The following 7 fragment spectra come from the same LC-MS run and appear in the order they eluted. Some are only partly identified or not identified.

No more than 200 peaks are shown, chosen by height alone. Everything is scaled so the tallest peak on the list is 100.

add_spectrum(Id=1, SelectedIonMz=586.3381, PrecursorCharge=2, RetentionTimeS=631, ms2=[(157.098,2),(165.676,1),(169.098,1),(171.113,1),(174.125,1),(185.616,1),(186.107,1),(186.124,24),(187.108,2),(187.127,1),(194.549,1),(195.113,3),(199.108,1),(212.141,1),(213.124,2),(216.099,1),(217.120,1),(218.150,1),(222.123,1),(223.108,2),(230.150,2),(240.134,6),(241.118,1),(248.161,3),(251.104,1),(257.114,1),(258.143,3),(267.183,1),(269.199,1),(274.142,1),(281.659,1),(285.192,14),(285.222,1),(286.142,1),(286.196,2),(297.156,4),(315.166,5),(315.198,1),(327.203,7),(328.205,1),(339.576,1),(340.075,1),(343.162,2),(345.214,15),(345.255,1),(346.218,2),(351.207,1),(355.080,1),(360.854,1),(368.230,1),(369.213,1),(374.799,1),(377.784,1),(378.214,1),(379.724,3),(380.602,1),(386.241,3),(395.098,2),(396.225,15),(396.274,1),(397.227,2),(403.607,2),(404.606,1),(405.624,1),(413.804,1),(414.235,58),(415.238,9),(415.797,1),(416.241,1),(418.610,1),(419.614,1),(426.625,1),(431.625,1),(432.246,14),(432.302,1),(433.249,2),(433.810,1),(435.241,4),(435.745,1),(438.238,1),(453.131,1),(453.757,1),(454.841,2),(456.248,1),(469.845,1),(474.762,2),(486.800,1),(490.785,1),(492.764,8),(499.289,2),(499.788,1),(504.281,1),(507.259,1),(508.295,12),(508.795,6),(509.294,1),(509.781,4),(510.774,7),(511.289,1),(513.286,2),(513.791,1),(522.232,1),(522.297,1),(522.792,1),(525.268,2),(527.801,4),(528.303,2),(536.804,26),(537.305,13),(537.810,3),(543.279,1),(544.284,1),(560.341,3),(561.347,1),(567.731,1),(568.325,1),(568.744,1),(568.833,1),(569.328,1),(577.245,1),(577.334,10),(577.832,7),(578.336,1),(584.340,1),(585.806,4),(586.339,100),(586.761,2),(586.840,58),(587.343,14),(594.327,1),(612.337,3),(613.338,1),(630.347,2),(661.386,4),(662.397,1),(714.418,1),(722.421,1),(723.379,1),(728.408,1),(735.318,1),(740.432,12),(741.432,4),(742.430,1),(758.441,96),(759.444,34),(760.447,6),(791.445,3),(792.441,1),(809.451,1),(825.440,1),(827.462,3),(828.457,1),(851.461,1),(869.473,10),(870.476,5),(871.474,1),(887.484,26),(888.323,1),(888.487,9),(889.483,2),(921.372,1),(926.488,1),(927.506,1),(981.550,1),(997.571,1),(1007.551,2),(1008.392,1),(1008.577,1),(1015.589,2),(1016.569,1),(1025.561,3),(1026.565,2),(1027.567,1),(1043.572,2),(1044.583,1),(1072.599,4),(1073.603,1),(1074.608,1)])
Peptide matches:
- VGKEPTKSPTK (prob. 99%)
Marked peaks: [(157.098, "b2"), (171.113, "internal PT-CO"), (186.124, "internal GK"), (187.127, "internal GK 13C"), (199.108, "internal PT"), (230.150, "y2-H2O"), (240.134, "internal KE-H2O"), (248.161, "y2"), (258.143, "internal KE"), (267.183, "b3-H2O"), (285.192, "b3"), (286.142, "internal SPT"), (286.196, "b3 13C"), (297.156, "internal GKE-H2O"), (315.166, "internal GKE"), (327.203, "y3-H2O"), (328.205, "y3-H2O 13C"), (345.214, "y3"), (346.218, "y3 13C"), (379.724, "y7++"), (386.241, "a4"), (396.225, "b4-H2O"), (397.227, "b4-H2O 13C"), (414.235, "b4"), (415.238, "b4 13C"), (416.241, "b4 13C2"), (432.246, "y4"), (433.249, "y4 13C"), (435.241, "y8-H2O++"), (435.745, "y8-H2O++ 13C"), (453.757, "b9-H2O++"), (456.248, "internal KEPT"), (499.289, "y9-H2O++"), (499.788, "y9-H2O++ 13C"), (504.281, "b10-H2O++"), (508.295, "y9++"), (508.795, "y9++ 13C"), (509.294, "y9++ 13C2"), (511.289, "b5"), (513.286, "b10++"), (513.791, "b10++ 13C"), (527.801, "y10-H2O++"), (528.303, "y10-H2O++ 13C"), (536.804, "y10++"), (537.305, "y10++ 13C"), (537.810, "y10++ 13C2"), (560.341, "y5"), (561.347, "y5 13C"), (577.334, "p-H2O++"), (577.832, "p-H2O++ 13C"), (578.336, "p-H2O++ 13C2"), (584.340, "a6"), (586.339, "p++"), (586.840, "p++ 13C"), (587.343, "p++ 13C2"), (594.327, "b6-H2O"), (612.337, "b6"), (613.338, "b6 13C"), (661.386, "y6"), (722.421, "b7-H2O"), (740.432, "b7"), (741.432, "b7 13C"), (742.430, "b7 13C2"), (758.441, "y7"), (759.444, "y7 13C"), (760.447, "y7 13C2"), (809.451, "b8-H2O"), (827.462, "b8"), (869.473, "y8-H2O"), (870.476, "y8-H2O 13C"), (871.474, "y8-H2O 13C2"), (887.484, "y8"), (888.487, "y8 13C"), (889.483, "y8 13C2"), (997.571, "y9-H2O"), (1007.551, "b10-H2O"), (1015.589, "y9"), (1025.561, "b10"), (1026.565, "b10 13C"), (1027.567, "b10 13C2"), (1072.599, "y10"), (1073.603, "y10 13C"), (1074.608, "y10 13C2")]

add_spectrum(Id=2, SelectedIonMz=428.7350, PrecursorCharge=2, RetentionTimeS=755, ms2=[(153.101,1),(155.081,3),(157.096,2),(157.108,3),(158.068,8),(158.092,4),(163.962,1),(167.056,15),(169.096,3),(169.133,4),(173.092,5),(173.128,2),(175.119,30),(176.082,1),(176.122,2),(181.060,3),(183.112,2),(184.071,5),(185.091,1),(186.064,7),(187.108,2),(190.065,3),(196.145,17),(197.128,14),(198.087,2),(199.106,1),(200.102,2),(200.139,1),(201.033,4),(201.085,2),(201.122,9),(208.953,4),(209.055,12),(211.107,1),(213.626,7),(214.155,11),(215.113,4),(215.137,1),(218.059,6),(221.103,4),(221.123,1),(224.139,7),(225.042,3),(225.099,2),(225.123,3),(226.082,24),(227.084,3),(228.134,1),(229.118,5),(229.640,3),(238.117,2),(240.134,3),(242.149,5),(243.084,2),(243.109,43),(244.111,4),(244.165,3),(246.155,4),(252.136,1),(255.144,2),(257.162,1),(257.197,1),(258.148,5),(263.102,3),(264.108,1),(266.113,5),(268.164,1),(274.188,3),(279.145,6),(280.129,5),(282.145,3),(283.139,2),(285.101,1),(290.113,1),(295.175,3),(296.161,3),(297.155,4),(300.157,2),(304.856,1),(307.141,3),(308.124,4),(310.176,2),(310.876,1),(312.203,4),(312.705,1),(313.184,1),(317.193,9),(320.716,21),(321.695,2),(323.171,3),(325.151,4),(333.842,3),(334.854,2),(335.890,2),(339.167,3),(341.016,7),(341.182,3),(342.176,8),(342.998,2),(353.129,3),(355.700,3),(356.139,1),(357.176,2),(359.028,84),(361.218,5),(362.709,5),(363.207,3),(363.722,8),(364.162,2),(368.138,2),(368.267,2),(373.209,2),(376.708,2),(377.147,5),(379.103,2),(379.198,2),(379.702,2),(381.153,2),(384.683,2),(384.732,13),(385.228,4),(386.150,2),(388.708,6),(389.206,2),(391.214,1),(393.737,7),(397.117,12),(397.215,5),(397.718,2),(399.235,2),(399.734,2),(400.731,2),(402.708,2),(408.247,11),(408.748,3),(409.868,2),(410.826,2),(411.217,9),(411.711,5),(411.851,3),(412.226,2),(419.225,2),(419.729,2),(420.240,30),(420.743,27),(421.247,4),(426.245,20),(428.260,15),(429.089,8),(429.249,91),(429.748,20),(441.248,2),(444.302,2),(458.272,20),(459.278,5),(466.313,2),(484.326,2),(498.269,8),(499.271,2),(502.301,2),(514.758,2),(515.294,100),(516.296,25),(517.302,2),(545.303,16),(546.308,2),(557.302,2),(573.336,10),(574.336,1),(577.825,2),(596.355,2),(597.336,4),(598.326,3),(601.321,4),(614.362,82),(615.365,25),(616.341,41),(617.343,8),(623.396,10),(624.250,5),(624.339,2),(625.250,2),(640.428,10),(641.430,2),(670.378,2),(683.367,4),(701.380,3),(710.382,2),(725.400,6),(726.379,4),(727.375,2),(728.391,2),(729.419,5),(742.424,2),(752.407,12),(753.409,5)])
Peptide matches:
- NQVGPSVR (prob. 99%)
Marked peaks: [(157.108, "y1-H2O"), (158.092, "y1-NH3"), (175.119, "y1"), (176.122, "y1 13C"), (215.113, "a2"), (225.099, "b2-H2O"), (226.082, "b2-NH3"), (227.084, "b2-NH3 13C"), (229.640, "y4++"), (243.109, "b2"), (244.111, "b2 13C"), (257.162, "y2-NH3"), (258.148, "y5++"), (274.188, "y2"), (325.151, "b3-NH3"), (341.182, "internal VGPS"), (342.176, "b3"), (361.218, "y3"), (362.709, "y7-H2O++"), (363.207, "y7-H2O++ 13C"), (419.729, "p-H2O++"), (441.248, "y4-NH3"), (458.272, "y4"), (459.278, "y4 13C"), (498.269, "y5-NH3"), (499.271, "y5-NH3 13C"), (515.294, "y5"), (516.296, "y5 13C"), (517.302, "y5 13C2"), (596.355, "y6-H2O"), (597.336, "y6-NH3"), (614.362, "y6"), (615.365, "y6 13C"), (725.400, "y7-NH3"), (742.424, "y7")]

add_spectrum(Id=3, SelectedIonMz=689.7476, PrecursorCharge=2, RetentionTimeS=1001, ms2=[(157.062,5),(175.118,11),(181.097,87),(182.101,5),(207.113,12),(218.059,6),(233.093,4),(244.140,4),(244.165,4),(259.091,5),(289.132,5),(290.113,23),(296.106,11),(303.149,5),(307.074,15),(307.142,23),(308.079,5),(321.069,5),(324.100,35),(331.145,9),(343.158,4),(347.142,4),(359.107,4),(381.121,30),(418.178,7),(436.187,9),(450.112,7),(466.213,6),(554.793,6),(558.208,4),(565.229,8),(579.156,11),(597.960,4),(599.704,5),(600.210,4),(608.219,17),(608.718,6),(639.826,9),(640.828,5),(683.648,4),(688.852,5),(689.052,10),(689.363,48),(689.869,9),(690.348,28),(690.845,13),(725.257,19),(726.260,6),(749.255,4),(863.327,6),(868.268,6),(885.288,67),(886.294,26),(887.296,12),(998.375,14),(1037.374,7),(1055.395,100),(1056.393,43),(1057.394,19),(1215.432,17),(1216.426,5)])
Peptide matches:
- YC[+57.0215]GIC[+57.0215]C[+57.0215]EEC[+57.0215]K (prob. 99%)
Marked peaks: [(218.059, "internal C[+57.0215]G"), (259.091, "internal EE"), (289.132, "y2-H2O"), (290.113, "y2-NH3"), (296.106, "a2"), (307.142, "y2"), (321.069, "internal C[+57.0215]C[+57.0215]"), (324.100, "b2"), (331.145, "internal C[+57.0215]GI"), (381.121, "b3"), (418.178, "y3-H2O"), (436.187, "y3"), (450.112, "internal C[+57.0215]C[+57.0215]E"), (565.229, "y4"), (579.156, "internal C[+57.0215]C[+57.0215]EE"), (599.704, "y9-NH3++"), (600.210, "y9-NH3++ 13C"), (608.219, "y9++"), (608.718, "y9++ 13C"), (725.257, "y5"), (726.260, "y5 13C"), (868.268, "y6-NH3"), (885.288, "y6"), (886.294, "y6 13C"), (887.296, "y6 13C2"), (998.375, "y7"), (1037.374, "y8-H2O"), (1055.395, "y8"), (1056.393, "y8 13C"), (1057.394, "y8 13C2"), (1215.432, "y9"), (1216.426, "y9 13C")]

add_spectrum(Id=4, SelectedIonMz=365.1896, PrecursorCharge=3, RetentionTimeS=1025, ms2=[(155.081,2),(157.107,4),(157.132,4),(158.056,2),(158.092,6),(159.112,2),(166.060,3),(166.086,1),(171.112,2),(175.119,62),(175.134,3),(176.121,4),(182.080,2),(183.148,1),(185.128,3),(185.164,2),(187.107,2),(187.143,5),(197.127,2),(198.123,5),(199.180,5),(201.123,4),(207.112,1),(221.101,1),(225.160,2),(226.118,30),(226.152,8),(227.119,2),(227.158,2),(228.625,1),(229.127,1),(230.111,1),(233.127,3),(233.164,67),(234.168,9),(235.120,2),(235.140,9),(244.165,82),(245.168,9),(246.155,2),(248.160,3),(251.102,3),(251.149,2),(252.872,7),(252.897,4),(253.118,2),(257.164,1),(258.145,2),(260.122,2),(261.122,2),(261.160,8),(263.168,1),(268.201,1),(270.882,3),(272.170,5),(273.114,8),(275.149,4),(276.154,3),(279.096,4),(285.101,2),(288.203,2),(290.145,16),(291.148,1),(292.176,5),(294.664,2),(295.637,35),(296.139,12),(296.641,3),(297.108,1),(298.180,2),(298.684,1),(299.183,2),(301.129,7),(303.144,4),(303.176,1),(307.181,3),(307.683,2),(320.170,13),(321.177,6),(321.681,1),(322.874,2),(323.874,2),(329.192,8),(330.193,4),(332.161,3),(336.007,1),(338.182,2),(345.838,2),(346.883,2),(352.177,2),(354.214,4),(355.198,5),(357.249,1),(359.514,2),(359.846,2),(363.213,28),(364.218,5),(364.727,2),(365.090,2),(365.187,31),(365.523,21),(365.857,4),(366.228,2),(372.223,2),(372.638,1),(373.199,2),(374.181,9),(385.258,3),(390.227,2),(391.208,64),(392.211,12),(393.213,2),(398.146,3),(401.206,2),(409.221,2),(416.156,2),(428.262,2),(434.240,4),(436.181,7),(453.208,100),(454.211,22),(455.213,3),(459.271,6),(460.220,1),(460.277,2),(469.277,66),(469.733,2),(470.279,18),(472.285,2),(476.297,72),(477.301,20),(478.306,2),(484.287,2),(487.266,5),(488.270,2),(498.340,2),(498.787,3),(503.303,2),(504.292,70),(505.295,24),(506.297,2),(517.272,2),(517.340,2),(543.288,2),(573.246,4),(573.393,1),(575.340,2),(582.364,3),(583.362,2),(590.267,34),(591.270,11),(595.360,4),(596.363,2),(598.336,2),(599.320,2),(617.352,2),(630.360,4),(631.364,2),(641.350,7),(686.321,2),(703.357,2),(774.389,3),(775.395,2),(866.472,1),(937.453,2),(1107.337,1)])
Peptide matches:
- RYAIHYDR (prob. 99%)
Marked peaks: [(157.107, "y1-H2O"), (157.132, "internal AI-CO"), (158.092, "y1-NH3"), (175.119, "y1"), (176.121, "y1 13C"), (185.128, "internal AI"), (235.120, "y5+++"), (251.102, "internal YD-CO"), (251.149, "internal IH"), (279.096, "internal YD"), (290.145, "y2"), (291.148, "y2 13C"), (292.176, "a2"), (295.637, "y4++"), (296.139, "y4++ 13C"), (296.641, "y4++ 13C2"), (301.129, "internal HY"), (303.144, "b2-NH3"), (320.170, "b2"), (352.177, "y5++"), (359.514, "p-NH3+++"), (359.846, "p-NH3+++ 13C"), (363.213, "a3"), (364.218, "a3 13C"), (365.187, "p+++"), (365.523, "p+++ 13C"), (365.857, "p+++ 13C2"), (373.199, "b3-H2O"), (374.181, "b3-NH3"), (391.208, "b3"), (392.211, "b3 13C"), (393.213, "b3 13C2"), (416.156, "internal HYD"), (436.181, "y3-NH3"), (453.208, "y3"), (454.211, "y3 13C"), (455.213, "y3 13C2"), (460.220, "b7++"), (476.297, "a4"), (477.301, "a4 13C"), (478.306, "a4 13C2"), (487.266, "b4-NH3"), (488.270, "b4-NH3 13C"), (504.292, "b4"), (505.295, "b4 13C"), (506.297, "b4 13C2"), (573.246, "y4-NH3"), (590.267, "y4"), (591.270, "y4 13C"), (641.350, "b5"), (686.321, "y5-NH3"), (703.357, "y5"), (774.389, "y6"), (775.395, "y6 13C"), (937.453, "y7")]

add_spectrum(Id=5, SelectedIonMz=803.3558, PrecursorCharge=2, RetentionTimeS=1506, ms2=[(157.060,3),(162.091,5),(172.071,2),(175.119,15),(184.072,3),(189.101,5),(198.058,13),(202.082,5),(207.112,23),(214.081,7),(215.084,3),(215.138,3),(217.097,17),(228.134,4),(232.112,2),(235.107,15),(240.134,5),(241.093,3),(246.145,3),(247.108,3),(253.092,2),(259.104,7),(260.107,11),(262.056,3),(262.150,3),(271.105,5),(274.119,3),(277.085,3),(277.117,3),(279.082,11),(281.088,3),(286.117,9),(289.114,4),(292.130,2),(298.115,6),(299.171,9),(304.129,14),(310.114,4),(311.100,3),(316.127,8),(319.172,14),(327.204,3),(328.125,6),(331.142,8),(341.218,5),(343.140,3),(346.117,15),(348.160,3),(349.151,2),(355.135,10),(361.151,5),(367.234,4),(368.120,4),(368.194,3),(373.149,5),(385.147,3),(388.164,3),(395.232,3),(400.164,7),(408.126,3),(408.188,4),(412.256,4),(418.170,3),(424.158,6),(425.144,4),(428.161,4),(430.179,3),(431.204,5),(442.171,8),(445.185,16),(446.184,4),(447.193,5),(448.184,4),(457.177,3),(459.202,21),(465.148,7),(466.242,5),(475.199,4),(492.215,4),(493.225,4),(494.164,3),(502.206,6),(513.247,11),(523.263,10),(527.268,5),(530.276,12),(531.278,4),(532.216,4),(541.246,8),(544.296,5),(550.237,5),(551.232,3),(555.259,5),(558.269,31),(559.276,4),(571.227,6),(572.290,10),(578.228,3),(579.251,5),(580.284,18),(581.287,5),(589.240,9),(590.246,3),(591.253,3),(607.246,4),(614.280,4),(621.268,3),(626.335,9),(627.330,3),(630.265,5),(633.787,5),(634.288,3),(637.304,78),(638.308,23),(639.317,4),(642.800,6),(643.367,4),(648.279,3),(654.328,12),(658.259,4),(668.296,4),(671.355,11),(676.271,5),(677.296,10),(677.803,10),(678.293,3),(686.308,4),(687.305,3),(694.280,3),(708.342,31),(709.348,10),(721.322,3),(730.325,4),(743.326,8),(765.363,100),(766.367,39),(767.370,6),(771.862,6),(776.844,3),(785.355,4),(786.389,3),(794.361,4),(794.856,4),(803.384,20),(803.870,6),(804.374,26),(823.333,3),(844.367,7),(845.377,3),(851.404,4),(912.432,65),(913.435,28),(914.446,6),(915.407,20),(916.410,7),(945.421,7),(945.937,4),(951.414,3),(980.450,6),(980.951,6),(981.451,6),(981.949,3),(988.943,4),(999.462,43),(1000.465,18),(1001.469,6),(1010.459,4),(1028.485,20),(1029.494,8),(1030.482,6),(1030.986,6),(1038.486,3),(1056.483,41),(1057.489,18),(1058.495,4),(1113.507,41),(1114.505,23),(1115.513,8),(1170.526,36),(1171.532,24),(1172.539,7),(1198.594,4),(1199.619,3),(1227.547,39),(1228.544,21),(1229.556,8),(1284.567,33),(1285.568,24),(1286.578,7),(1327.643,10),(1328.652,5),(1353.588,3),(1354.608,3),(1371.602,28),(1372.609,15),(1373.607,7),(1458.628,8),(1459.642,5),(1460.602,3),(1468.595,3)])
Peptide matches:
- MM[+15.9949]EGIIATSYSSGDK (prob. 60%)
- M[+15.9949]MEGIIATSYSSGDK (prob. 30%)
Marked peaks under the best match: [(215.084, "b2-CH4SO"), (279.082, "b2"), (408.126, "b3"), (465.148, "b4"), (493.225, "y5"), (550.237, "a5"), (578.228, "b5"), (743.326, "y7"), (794.361, "p-H2O++"), (794.856, "p-H2O++ 13C"), (844.367, "y8"), (845.377, "y8 13C"), (915.407, "y9"), (916.410, "y9 13C"), (1028.485, "y10"), (1029.494, "y10 13C"), (1113.507, "b10"), (1114.505, "b10 13C"), (1115.513, "b10 13C2"), (1198.594, "y12"), (1327.643, "y13"), (1328.652, "y13 13C")]

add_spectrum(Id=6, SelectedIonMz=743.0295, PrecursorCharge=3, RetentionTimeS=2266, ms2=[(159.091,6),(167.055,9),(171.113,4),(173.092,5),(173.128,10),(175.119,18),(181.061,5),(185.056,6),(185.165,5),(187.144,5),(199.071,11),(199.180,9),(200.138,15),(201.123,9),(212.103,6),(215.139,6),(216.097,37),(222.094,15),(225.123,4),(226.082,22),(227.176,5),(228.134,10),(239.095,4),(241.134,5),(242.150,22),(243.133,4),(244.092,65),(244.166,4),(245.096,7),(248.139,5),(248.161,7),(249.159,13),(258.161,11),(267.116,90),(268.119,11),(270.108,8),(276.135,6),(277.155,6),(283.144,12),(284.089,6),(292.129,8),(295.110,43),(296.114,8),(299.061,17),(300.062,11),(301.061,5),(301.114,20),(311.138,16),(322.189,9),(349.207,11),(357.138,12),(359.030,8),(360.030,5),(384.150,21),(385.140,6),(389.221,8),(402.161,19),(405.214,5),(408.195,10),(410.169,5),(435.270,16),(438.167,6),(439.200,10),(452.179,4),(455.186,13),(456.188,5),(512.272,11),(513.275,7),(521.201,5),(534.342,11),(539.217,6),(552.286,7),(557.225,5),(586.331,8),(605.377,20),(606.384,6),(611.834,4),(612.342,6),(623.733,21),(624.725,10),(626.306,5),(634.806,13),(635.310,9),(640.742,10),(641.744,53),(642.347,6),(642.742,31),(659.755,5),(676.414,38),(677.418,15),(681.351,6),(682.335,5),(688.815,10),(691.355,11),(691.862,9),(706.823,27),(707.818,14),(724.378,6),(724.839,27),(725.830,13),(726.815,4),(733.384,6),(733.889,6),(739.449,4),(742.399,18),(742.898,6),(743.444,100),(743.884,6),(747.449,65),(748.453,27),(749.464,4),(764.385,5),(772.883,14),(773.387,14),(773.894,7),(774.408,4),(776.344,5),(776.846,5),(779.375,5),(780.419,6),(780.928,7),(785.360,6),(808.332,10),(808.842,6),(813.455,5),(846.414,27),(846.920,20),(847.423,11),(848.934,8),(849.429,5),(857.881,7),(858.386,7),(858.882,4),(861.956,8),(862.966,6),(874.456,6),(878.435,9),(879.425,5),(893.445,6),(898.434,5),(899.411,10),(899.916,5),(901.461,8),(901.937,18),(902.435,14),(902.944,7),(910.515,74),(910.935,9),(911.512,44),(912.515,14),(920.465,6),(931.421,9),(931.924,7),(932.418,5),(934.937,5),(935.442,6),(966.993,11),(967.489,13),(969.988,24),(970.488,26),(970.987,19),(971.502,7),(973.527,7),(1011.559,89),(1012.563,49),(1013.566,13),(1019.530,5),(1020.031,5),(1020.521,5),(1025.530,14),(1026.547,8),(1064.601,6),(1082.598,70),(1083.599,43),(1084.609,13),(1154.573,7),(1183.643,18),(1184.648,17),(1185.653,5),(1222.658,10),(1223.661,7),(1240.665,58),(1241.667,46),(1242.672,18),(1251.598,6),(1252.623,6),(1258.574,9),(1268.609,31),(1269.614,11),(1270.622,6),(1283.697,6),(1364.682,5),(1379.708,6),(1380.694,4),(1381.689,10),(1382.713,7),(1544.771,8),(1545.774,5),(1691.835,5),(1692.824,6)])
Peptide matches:
- MYLQFYINENGDKVYTTK (prob. 99%)
Marked peaks: [(248.161, "y2"), (267.116, "a2"), (268.119, "a2 13C"), (295.110, "b2"), (296.114, "b2 13C"), (301.114, "internal ENG"), (349.207, "y3"), (389.221, "internal LQF"), (405.214, "internal YLQ"), (408.195, "b3"), (439.200, "internal QFY"), (512.272, "y4"), (513.275, "y4 13C"), (626.306, "y11-NH3++"), (634.806, "y11++"), (635.310, "y11++ 13C"), (682.335, "y12-H2O++"), (691.355, "y12++"), (691.862, "y12++ 13C"), (739.449, "y6"), (764.385, "y13-NH3++"), (772.883, "y13++"), (773.387, "y13++ 13C"), (773.894, "y13++ 13C2"), (846.414, "y14++"), (846.920, "y14++ 13C"), (847.423, "y14++ 13C2"), (901.937, "y15-NH3++"), (902.435, "y15-NH3++ 13C"), (902.944, "y15-NH3++ 13C2"), (931.421, "b15-NH3++"), (931.924, "b15-NH3++ 13C"), (932.418, "b15-NH3++ 13C2"), (966.993, "y16++"), (967.489, "y16++ 13C"), (1025.530, "y9"), (1154.573, "y10"), (1251.598, "y11-NH3"), (1268.609, "y11"), (1269.614, "y11 13C"), (1270.622, "y11 13C2"), (1364.682, "y12-NH3"), (1381.689, "y12"), (1544.771, "y13"), (1545.774, "y13 13C"), (1691.835, "y14"), (1692.824, "y14 13C")]

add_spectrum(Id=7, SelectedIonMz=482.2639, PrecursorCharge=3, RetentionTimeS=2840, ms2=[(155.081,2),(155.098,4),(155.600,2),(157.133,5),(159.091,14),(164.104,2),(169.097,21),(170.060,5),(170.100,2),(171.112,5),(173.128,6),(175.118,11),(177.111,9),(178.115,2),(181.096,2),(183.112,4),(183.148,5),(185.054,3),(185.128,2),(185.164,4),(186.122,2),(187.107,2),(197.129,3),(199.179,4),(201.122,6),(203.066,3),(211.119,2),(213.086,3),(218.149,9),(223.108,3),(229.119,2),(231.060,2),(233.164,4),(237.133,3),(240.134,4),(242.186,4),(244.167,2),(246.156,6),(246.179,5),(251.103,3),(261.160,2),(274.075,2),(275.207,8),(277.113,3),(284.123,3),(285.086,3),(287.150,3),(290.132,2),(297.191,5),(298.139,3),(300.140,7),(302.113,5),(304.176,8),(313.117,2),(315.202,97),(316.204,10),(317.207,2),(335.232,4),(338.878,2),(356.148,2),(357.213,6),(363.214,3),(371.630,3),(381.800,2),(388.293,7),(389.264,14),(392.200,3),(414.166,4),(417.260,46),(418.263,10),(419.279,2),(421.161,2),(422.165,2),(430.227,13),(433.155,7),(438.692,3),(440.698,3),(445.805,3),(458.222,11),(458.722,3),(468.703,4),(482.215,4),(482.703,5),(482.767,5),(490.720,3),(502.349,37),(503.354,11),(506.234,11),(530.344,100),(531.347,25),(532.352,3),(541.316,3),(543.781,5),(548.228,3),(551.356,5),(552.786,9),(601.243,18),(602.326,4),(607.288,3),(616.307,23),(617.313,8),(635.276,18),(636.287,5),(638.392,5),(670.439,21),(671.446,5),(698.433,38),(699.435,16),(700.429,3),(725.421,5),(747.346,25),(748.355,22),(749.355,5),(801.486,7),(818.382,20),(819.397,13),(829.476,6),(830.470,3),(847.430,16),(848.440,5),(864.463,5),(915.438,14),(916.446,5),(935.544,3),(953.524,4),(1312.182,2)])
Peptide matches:
- RFLLPAMWDPAK (prob. 99%)
Marked peaks: [(159.091, "immonium W"), (169.097, "internal PA"), (170.100, "internal PA 13C"), (201.122, "y2-NH3"), (213.086, "internal DP"), (218.149, "y2"), (233.164, "internal FL-CO"), (261.160, "internal FL"), (284.123, "internal DPA"), (287.150, "b2-NH3"), (297.191, "y3-H2O"), (300.140, "y5-NH3++"), (302.113, "internal WD"), (304.176, "b2"), (315.202, "y3"), (316.204, "y3 13C"), (317.207, "y3 13C2"), (389.264, "a3"), (417.260, "b3"), (418.263, "b3 13C"), (430.227, "y4"), (433.155, "internal MWD"), (458.222, "y8++"), (458.722, "y8++ 13C"), (502.349, "a4"), (503.354, "a4 13C"), (530.344, "b4"), (531.347, "b4 13C"), (532.352, "b4 13C2"), (601.243, "internal PAMWD"), (616.307, "y5"), (617.313, "y5 13C"), (670.439, "a6"), (671.446, "a6 13C"), (698.433, "b6"), (699.435, "b6 13C"), (747.346, "y6"), (748.355, "y6 13C"), (749.355, "y6 13C2"), (818.382, "y7"), (829.476, "b7"), (915.438, "y8"), (916.446, "y8 13C")]

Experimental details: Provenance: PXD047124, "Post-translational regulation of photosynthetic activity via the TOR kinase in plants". Organism: Nicotiana benthamiana. Sample conditions: material: leaf; treatment: AZD-8055 (TOR inhibitor); dose: 10 µM. Digestion was done with trypsin. Fragment spectra were generated by HCD and measured on Q Exactive.